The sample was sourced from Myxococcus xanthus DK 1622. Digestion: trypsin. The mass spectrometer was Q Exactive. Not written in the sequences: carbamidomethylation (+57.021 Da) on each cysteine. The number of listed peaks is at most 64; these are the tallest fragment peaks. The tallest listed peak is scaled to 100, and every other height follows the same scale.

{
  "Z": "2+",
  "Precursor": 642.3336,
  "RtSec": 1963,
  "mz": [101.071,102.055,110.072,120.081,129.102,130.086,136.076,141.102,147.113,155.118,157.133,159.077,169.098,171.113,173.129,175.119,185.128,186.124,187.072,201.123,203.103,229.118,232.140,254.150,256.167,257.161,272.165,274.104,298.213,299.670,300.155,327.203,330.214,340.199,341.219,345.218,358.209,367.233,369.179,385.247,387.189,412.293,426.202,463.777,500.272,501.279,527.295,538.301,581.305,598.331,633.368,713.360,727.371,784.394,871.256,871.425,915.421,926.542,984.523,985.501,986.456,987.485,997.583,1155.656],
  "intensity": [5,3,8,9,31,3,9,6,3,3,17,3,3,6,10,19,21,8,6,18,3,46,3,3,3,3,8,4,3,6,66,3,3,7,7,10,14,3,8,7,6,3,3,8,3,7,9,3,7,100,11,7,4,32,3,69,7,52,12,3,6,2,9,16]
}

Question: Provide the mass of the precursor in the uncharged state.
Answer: M = (m/z − 1.00728) × 2 = 1282.653 Da.

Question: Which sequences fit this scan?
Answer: LDALSGEPPAASR
Confidence: confident, 99%

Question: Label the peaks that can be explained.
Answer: 598.331 -> y6, 871.425 -> y9, 300.155 -> b3, 229.118 -> b2, 784.394 -> y8, 185.128 -> internal-AL, 175.119 -> y1, 201.123 -> a2, 157.133 -> internal-AL-28, 581.305 -> y6-17, 501.279 -> y5, 187.072 -> internal-DA, 387.189 -> internal-DALS, 299.670 -> y6^2+, 141.102 -> internal-PA-28, 274.104 -> internal-SGE, 727.371 -> y7, 102.055 -> imm. E, 159.077 -> internal-AS, 500.272 -> b5, 169.098 -> internal-PA

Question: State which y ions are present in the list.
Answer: y1, y5, y6, y7, y8 and y9.

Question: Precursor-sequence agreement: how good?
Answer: Taking 642.3331 as the calculated m/z, the error equals +0.7 ppm.